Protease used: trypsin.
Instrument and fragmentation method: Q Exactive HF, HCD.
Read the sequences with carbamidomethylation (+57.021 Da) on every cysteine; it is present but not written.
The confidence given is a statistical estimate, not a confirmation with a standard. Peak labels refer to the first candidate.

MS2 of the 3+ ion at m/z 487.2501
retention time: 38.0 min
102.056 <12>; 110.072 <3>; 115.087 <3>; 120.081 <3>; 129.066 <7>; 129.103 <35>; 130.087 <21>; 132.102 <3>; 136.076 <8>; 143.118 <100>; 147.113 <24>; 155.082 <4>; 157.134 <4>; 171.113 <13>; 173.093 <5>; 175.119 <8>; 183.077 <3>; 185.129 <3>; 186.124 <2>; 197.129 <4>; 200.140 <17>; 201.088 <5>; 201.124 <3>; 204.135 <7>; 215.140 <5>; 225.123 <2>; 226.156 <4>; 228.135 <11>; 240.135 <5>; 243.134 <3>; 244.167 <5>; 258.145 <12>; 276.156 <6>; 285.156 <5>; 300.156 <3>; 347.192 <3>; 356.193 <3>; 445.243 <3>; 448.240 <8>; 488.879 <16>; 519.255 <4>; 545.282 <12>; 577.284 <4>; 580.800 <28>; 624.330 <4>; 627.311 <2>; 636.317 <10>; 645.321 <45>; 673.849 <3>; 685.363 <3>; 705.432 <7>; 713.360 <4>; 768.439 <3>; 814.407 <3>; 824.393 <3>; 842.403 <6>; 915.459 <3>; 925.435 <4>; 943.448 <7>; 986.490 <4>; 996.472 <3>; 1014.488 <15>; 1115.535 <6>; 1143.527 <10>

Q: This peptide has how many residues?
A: Residues: 14.

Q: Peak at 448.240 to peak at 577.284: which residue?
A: Delta = 129.044; match: glutamate (E) (residue mass 129.043).

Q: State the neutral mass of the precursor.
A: 1458.728 Da, which is the difference m/z − 1.00728 multiplied by 3.

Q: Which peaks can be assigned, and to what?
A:
ion	m/z
Imm-E	102.056
y1-H2O	129.103
y1-NH3	130.087
a2	143.118
y1	147.113
int TA-H2O	155.082
b2	171.113
int TA	173.093
int EA-H2O	183.077
int EA	201.088
int LE-CO	215.140
int LE-H2O	225.123
int LE	243.134
y2-H2O	258.145
y2	276.156
b3	300.156
y3	347.192
y8²⁺	445.243
y4	448.240
y10²⁺	545.282
y5	577.284
y11²⁺	580.800
y12-H2O²⁺	636.317
y12²⁺	645.321

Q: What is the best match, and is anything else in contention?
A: GLEAAERGVETAEK
Estimated probability: 99%
Other possibilities: -